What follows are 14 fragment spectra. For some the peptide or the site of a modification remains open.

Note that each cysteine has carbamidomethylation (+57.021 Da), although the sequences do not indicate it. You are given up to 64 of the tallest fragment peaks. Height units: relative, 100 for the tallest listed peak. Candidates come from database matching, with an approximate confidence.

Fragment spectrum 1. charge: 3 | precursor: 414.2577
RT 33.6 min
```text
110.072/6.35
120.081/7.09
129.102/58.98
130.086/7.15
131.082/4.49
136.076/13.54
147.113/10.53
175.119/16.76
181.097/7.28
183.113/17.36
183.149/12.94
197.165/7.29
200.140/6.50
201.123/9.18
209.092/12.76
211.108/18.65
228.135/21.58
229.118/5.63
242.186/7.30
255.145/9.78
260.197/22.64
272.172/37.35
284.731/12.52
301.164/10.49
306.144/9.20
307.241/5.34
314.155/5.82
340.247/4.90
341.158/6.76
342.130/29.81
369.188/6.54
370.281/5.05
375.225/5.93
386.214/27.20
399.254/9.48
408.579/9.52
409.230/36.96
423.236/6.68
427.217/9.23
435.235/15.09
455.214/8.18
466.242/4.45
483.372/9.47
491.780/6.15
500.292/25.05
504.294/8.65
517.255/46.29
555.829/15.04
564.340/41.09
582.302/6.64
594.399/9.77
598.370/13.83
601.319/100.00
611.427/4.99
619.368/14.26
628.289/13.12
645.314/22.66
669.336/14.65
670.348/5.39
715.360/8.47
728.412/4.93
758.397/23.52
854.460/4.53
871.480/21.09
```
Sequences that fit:
- LKKILQMNPR [near certain, 99%]
Peak identities:
y1 175.12
b2 242.19
y2-NH3 255.15
y2 272.17
y3-NH3 369.19
b3 370.28
y3 386.21
precursor-NH3+++ 408.58
y8-NH3++ 491.78
y8++ 500.29
y4 517.26
y9-NH3++ 555.83
y9++ 564.34
y5-NH3 628.29
y5 645.31
y6 758.40
y7-NH3 854.46
y7 871.48

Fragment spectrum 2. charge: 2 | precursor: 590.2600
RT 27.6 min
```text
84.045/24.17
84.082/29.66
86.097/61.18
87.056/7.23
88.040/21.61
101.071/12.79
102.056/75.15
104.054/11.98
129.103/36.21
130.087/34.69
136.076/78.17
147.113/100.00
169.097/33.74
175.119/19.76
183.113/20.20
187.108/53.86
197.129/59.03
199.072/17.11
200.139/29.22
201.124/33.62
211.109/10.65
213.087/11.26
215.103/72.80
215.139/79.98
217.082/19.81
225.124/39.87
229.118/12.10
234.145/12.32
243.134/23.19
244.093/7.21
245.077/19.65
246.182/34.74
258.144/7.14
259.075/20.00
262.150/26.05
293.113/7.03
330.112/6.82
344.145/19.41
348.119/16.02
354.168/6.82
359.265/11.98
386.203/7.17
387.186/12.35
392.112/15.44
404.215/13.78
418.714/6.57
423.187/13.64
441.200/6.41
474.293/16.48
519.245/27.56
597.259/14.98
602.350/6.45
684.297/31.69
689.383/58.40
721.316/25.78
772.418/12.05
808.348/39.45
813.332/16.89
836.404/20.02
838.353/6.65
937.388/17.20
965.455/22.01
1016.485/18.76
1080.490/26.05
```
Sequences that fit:
- ELQ[+0.9840]SMADQEK [very likely, 90%]
Peak identities:
imm(E-H2O) 84.05
imm(K-NH3) 84.08
imm(L/I) 86.10
imm(D) 88.04
imm(Q) 101.07
a1 102.06
imm(M) 104.05
y1-H2O 129.10
y1-NH3 130.09
y1 147.11
a2 215.14
b2-H2O 225.12
b2 243.13
y2-H2O 258.14
b3-H2O 354.17
y3-H2O 386.20
y3-NH3 387.19
y3 404.22
b4-H2O 441.20
y4 519.25
y6 721.32
y7 808.35
y8 937.39

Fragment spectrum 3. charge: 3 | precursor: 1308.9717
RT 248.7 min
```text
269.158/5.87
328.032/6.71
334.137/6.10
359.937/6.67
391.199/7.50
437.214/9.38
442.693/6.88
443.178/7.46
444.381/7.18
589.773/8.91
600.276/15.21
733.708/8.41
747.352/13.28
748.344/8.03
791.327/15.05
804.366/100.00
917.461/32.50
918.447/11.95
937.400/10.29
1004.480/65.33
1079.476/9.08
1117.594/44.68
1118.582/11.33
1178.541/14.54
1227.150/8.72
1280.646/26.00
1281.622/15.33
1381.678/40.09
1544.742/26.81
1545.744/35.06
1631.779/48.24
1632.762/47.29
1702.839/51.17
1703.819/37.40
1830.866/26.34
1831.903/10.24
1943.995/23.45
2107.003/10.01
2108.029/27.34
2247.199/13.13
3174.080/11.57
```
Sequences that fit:
- QNYSTDVEAAVNSLVNLYLQASYTYLSLGFYFDR [very likely, 90%]
Peak identities:
internal NLY 391.20
y3 437.21
y4 600.28
y5 747.35
b7-NH3 791.33
y6 804.37
y7 917.46
b8 937.40
y8 1004.48
b10 1079.48
b11 1178.54
y10 1280.65
y11 1381.68
y12 1544.74
y12 isotope 1545.74
y13 1631.78
y14 1702.84
y15 1830.87
y17 2107.00

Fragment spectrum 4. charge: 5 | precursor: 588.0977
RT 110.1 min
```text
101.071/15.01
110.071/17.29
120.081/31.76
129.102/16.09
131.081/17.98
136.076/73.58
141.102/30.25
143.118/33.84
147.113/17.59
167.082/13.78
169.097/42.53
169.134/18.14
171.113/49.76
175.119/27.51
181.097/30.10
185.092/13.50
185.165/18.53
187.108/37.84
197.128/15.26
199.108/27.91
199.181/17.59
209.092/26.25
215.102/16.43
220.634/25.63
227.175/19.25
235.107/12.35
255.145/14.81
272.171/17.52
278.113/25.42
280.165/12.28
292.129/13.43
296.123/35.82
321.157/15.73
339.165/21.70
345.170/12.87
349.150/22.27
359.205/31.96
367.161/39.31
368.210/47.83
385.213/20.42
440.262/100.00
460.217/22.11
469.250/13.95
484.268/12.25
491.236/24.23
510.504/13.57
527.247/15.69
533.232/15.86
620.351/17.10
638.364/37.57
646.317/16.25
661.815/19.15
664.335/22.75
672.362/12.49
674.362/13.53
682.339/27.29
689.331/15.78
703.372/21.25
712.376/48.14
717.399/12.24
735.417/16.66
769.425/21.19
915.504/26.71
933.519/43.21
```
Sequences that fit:
- EPSAPSIPTPAYQSSPAGGHAPTPPTPAPR [very likely, 90%]
Peak identities:
imm(Q) 101.07
imm(H) 110.07
imm(Y) 136.08
internal AP-CO 141.10
internal PS-H2O 167.08
internal AP 169.10
y1 175.12
internal PS 185.09
a2 199.11
b2-H2O 209.09
y4++ 220.63
internal AY 235.11
y2-NH3 255.15
y2 272.17
internal YQ 292.13
b3-H2O 296.12
y7-H2O++ 359.21
b4-H2O 367.16
y7++ 368.21
y4 440.26
internal PAYQ 460.22
internal PAGGHA 491.24
y6-H2O 620.35
y6 638.36
b7-H2O 664.34
b7 682.34
y15-H2O++ 703.37
y15++ 712.38
y7-H2O 717.40
y7 735.42
y9-H2O 915.50
y9 933.52

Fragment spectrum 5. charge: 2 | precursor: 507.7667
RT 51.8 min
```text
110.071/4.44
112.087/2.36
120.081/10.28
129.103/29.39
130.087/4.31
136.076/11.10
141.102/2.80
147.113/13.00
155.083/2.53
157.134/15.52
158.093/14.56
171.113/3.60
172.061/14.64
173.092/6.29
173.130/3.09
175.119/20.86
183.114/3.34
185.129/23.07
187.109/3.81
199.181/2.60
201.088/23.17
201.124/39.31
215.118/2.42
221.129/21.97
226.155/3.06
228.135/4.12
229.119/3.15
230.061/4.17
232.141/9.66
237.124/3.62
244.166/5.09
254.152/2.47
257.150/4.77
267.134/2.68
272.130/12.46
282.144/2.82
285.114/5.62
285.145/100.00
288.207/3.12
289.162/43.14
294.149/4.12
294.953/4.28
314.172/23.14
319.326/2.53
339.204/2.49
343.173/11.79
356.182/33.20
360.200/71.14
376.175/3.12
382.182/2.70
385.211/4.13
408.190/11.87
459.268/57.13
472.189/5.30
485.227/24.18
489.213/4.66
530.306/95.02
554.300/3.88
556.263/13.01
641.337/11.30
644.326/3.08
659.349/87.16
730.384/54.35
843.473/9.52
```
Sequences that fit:
- [+42.0106]-ELAEAVAGGR [near certain, 99%]
Peak identities:
imm(R-NH3) 112.09
internal LA-CO 157.13
y1-NH3 158.09
internal AV 171.11
b1 172.06
internal AE-CO 173.09
y1 175.12
internal LA 185.13
internal AE 201.09
internal VAG 228.14
y2 232.14
a2 257.15
b2-H2O 267.13
b2 285.15
y3 289.16
internal LAE 314.17
y4-NH3 343.17
b3 356.18
y4 360.20
internal LAEA 385.21
y5 459.27
b4 485.23
y6 530.31
b5 556.26
y7-H2O 641.34
y7 659.35
y8 730.38
y9 843.47

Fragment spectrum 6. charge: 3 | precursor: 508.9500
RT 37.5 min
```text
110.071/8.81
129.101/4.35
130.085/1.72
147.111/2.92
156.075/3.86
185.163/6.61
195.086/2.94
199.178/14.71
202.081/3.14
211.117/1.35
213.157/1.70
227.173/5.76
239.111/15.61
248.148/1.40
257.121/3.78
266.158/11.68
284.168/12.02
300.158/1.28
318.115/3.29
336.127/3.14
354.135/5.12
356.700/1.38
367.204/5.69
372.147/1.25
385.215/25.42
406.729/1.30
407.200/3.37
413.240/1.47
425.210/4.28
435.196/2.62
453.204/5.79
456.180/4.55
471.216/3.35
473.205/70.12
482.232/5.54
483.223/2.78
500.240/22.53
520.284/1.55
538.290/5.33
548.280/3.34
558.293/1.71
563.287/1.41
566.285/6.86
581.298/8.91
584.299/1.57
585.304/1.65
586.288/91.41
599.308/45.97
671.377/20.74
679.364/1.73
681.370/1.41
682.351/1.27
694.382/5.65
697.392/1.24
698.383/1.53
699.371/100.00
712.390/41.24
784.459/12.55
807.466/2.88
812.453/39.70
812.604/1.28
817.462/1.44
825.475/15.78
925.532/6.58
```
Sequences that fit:
- RNSDLLLLVDTHK picked at isotope +1 [very likely, 90%]
Peak identities:
imm(H) 110.07
y1-H2O 129.10
y1-NH3 130.09
y1 147.11
internal LV-CO 185.16
internal LL-CO 199.18
internal NS 202.08
internal TH-CO 211.12
internal LV 213.16
internal LL 227.17
internal TH 239.11
y2-H2O 266.16
y2 284.17
y5++ 300.16
internal DTH-H2O 336.13
internal DTH 354.14
y6++ 356.70
y3-H2O 367.20
y3 385.22
b7++ 406.73
y7++ 413.24
internal VDTH 453.20
b4-NH3 456.18
b4 473.21
y4-H2O 482.23
y4 500.24
a5 558.29
y5-H2O 581.30
b5 586.29
y5 599.31
a6 671.38
b6-NH3 682.35
y6-H2O 694.38
b6 699.37
y6 712.39
a7 784.46
y7-H2O 807.47
b7 812.45
y7 825.48
b8 925.53

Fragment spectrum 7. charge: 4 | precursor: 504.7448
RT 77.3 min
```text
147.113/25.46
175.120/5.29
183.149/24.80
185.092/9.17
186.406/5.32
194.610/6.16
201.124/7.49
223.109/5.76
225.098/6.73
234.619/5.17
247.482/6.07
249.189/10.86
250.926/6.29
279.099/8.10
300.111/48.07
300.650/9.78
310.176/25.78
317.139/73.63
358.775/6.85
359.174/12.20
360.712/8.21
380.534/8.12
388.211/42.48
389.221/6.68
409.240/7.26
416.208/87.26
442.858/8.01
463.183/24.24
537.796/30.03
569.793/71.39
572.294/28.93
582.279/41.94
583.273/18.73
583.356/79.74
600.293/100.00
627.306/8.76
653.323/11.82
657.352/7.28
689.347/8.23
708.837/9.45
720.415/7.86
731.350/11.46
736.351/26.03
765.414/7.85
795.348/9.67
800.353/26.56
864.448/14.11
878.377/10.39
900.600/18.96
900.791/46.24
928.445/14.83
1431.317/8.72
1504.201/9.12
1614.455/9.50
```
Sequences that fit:
- CRVPSYDPLKM[+15.9949]DEVYK [near certain, 99%]
Peak identities:
y1 147.11
internal PS 185.09
internal YD 279.10
b2-NH3 300.11
b5++ 300.65
y2 310.18
b2 317.14
a3 388.21
internal LKM[+15.9949] 389.22
y3 409.24
b3 416.21
internal PSYD 463.18
y9-CH4SO++ 537.80
y9++ 569.79
a5 572.29
b5-H2O 582.28
b5-NH3 583.27
b5 600.29
y10++ 627.31
y5 653.32
y11++ 708.84
y6-CH4SO 736.35
b13-H2O++ 795.35
y6 800.35
y7-CH4SO 864.45
b7 878.38
y7 928.45

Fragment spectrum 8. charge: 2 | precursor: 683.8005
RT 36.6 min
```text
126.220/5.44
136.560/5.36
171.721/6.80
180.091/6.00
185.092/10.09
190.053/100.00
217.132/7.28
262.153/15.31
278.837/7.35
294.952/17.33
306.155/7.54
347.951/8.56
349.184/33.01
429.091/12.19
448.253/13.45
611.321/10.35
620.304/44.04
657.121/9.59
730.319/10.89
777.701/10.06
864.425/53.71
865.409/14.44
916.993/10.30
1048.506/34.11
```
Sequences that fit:
- [+42.0106]-M[+15.9949]EPSPFGDVSSR [near certain, 99%]
Peak identities:
internal PS 185.09
b1 190.05
y2 262.15
y3 349.18
y4 448.25
y6 620.30
y8 864.43
y10 1048.51

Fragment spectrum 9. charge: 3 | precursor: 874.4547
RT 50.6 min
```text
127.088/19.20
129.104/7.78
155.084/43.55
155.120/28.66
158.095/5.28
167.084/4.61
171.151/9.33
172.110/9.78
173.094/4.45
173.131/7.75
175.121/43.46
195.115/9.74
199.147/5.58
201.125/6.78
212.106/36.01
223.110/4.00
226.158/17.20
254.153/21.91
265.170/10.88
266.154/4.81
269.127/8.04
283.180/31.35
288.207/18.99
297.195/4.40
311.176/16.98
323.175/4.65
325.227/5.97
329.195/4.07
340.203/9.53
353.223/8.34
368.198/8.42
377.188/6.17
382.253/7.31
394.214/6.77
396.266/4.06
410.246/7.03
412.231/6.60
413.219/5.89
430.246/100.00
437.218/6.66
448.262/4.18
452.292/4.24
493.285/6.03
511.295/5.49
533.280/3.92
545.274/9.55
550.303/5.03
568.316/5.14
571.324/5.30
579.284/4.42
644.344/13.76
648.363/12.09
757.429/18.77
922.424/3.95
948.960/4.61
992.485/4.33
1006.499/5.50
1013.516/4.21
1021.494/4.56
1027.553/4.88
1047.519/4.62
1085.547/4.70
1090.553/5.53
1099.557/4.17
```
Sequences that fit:
- [+43.0058]-QKQ[+0.9840]PERLCSGPGIVGNVLVDPSAR [toss-up, 60%]
- [+43.0058]-QKQPERLCSGPGIVGNVLVDPSAR picked at isotope +1 [long shot, 20%]
- [+43.0058]-QKQPERLCSGPGIVGN[+0.9840]VLVDPSAR [long shot, 5%]
Peak identities for the first candidate:
y1-NH3 158.10
y1 175.12
internal GPG 212.11
y4-H2O 412.23
y4-NH3 413.22
y4 430.25
y5 545.27
y6 644.34
y7 757.43

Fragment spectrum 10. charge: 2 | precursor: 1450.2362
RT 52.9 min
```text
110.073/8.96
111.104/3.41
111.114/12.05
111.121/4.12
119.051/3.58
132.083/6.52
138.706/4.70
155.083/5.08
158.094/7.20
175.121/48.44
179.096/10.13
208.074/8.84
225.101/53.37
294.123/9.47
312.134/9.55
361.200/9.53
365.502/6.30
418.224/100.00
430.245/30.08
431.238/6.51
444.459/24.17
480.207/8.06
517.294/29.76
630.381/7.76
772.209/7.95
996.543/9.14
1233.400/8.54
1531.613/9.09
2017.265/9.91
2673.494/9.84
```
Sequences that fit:
- [+42.0106]-CTVLRDARIRSHSWLESCIVGWR [toss-up, 60%]
Peak identities:
imm(H) 110.07
y1-NH3 158.09
y1 175.12
internal SH 225.10
internal SHS-H2O 294.12
internal SHS 312.13
y2 361.20
y3 418.22
y4 517.29
y5 630.38

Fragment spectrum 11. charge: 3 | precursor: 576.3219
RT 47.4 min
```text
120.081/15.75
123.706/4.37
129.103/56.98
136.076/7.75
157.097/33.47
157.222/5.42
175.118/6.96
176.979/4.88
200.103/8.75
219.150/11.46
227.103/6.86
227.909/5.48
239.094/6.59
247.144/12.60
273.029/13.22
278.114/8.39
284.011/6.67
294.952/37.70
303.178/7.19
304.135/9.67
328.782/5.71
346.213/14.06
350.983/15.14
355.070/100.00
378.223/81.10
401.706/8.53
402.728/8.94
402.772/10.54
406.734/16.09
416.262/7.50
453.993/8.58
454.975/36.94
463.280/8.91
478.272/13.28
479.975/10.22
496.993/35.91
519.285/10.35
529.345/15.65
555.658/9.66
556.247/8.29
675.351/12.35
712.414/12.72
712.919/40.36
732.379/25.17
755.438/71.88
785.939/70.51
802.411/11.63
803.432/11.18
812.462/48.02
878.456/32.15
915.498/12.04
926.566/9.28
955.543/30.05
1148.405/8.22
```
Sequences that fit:
- GVM[+15.9949]EKLQLGPEILQR [near certain, 99%]
Peak identities:
a2 129.10
b2 157.10
y1 175.12
internal PE 227.10
y2 303.18
b3 304.14
y6++ 378.22
b7++ 401.71
y7++ 406.73
y3 416.26
y8++ 463.28
y4 529.35
y12++ 712.41
y6 755.44
y13++ 785.94
b7 802.41
y7 812.46
b8 915.50

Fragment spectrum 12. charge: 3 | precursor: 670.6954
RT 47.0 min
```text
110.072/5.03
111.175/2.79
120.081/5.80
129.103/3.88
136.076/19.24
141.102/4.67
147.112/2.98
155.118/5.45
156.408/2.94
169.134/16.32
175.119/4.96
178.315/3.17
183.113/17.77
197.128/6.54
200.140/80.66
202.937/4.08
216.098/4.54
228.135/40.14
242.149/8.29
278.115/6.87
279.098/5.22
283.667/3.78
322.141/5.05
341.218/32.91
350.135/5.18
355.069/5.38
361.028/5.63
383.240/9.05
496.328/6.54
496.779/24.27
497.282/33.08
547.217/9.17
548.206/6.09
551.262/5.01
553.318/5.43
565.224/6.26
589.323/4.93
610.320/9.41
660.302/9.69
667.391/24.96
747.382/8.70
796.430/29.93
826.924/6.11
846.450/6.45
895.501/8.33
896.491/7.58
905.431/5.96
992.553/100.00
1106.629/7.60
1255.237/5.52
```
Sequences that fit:
- NLIQSAYN[+0.9840]LPVEGNIHVK [likely, 70%]
- NLIQ[+0.9840]SAYNLPVEGNIHVK [long shot, 30%]
Peak identities for the first candidate:
imm(H) 110.07
y1-H2O 129.10
imm(Y) 136.08
y1 147.11
internal PV-CO 169.13
internal PV 197.13
a2 200.14
internal QS 216.10
b2 228.14
internal IQ 242.15
internal YN[+0.9840] 279.10
internal SAY 322.14
b3 341.22
internal AYN[+0.9840] 350.14
y3 383.24
y4 496.33
y9++ 496.78
y10++ 553.32
b6-NH3 610.32
y6 667.39
y7 796.43
y15-NH3++ 826.92
y8 895.50
b8 905.43
y9 992.55

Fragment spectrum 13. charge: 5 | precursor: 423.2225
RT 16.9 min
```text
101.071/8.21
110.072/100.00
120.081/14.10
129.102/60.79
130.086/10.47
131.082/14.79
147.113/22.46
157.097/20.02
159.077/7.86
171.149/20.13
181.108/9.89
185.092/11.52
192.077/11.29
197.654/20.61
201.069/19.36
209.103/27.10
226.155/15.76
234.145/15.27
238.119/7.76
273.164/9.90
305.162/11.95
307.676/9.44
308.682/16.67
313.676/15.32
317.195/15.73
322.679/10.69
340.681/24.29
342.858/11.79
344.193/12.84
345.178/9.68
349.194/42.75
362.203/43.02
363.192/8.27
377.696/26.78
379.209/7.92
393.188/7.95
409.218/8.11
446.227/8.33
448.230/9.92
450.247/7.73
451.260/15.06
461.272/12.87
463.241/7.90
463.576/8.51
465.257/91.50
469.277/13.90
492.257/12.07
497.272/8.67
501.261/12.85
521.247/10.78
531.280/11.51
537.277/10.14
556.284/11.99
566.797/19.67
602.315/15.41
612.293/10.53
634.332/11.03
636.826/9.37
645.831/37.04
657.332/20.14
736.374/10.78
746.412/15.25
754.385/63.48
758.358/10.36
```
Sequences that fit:
- AHKM[+15.9949]QLPSAAGLHPTGHQSK [near certain, 99%]
Peak identities:
imm(Q) 101.07
imm(H) 110.07
y1-H2O 129.10
y1-NH3 130.09
internal SA-CO 131.08
y1 147.11
internal PS-CO 157.10
internal SA 159.08
a2 181.11
internal PS 185.09
b2 209.10
y2 234.15
y3-H2O 344.19
y3-NH3 345.18
y3 362.20
b6++ 363.19
y7++ 377.70
internal AGLH 379.21
internal HPTG 393.19
y8++ 446.23
y14+++ 463.24
y14+++ isotope 463.58
internal PSAAGL 497.27
internal PTGHQ 521.25
y10++ 531.28
y5 556.28
y11++ 566.80
y12++ 602.32
b5 612.29
y13-H2O++ 636.83
y13++ 645.83
y6 657.33
y7-H2O 736.37
y7 754.39

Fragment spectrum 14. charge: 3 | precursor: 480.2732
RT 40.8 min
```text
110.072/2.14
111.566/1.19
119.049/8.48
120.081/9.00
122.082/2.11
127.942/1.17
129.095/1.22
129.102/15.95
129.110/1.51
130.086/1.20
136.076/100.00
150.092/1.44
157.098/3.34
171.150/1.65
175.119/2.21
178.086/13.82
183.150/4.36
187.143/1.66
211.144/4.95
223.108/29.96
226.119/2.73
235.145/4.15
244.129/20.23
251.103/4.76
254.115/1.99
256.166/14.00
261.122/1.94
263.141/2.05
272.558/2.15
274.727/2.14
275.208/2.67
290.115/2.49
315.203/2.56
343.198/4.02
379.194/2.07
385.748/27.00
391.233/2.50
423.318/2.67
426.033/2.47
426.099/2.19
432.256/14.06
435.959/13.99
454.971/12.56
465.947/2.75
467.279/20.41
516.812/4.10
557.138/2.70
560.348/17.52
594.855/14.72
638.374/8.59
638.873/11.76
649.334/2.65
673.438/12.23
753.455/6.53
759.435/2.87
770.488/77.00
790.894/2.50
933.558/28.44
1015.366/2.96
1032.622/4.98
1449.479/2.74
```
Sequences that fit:
- YSGVVYPLKSLGR [near certain, 99%]
Peak identities:
internal GV-CO 129.10
imm(Y) 136.08
internal GV 157.10
y1 175.12
internal PL-CO 183.15
internal PL 211.14
a2 223.11
internal SGV-H2O 226.12
internal VY-CO 235.15
internal SGV 244.13
b2 251.10
internal GVV 256.17
internal YP 261.12
internal VY 263.14
b3-H2O 290.12
internal SGVV 343.20
y7++ 385.75
y4 432.26
y8++ 467.28
y9++ 516.81
y5 560.35
y11++ 594.86
y12++ 638.37
y12++ isotope 638.87
y6 673.44
y7-NH3 753.46
y7 770.49
y8 933.56
y9 1032.62

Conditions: The biological source of the sample is Homo sapiens. The digesting enzyme was trypsin. Peptides were fragmented with HCD.